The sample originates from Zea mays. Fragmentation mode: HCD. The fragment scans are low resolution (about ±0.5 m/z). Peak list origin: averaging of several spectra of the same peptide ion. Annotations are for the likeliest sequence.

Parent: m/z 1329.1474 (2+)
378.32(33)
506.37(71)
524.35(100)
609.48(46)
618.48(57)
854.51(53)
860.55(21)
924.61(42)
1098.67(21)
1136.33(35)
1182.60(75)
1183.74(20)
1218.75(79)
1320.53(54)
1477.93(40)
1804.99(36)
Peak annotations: y6 618.48, y14 1218.75, y19 1804.99, y23(2+) 1136.33, b5 524.35, b9 924.61, b11 +Q(+0.98)E 1182.60, b5-H2O 506.37, precursor-H2O(2+) 1320.53, b11 isotope 1183.74
Candidates, best first:
1) DAVTHLTDAQ(+0.98)EWAGGGAMVGALLGSTK, 90%
Modified residues: deamidation on Q10 | Intensity explained: 73% | Bond coverage: 7 of 26